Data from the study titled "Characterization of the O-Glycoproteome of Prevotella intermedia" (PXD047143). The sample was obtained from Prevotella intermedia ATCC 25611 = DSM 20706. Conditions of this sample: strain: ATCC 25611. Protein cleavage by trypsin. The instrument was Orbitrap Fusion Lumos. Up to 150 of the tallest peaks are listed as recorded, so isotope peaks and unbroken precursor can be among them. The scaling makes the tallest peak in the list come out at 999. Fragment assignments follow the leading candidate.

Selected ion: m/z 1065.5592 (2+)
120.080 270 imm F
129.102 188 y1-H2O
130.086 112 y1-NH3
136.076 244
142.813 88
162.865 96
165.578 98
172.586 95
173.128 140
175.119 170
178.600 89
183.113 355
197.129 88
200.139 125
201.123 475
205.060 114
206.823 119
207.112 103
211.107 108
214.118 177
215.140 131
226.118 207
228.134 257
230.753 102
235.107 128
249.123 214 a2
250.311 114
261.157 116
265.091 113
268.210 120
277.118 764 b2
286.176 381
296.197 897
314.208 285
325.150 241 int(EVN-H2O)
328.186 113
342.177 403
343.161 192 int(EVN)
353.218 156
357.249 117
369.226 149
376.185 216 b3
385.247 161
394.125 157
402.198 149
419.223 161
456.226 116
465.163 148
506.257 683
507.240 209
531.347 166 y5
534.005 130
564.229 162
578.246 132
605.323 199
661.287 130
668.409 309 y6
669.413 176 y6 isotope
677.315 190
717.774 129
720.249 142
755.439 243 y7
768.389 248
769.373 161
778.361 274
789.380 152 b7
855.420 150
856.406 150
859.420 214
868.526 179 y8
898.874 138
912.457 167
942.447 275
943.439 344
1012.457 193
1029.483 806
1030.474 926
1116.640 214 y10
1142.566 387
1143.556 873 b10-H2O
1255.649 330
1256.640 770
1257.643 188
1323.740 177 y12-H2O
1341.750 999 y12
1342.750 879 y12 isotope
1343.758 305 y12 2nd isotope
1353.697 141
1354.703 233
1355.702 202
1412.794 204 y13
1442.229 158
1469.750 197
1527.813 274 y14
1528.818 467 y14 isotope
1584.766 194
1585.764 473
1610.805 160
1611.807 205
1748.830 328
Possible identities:
1. FEVNLDAPQFTLSHTIGLK, probability 0.99
Modified residues: none; Monoisotopic mass: 2129.1157 Da; Error: -5.6 ppm; Intensity explained: 31%; Bond coverage: 10 of 18; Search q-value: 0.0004; Precursor neutral mass: 2129.104 Da; Residues the ladder does not order: F1-E2, N4-L5, P8-Q9, F10-T11, T15-K19
Another precursor seems to contribute: VTLAYDDVLLSSSYVSGTNK (2+, m/z 1066.54): b2 201.12, y2 261.16, b3 314.21, b4 385.25, y4 419.22, y5 506.26, y6 605.32, y7 768.39, b7 778.36, y8 855.42, y9 942.45, y10 1029.48, y11 1142.57, y12 1255.65, y14 1469.75, y15 1584.77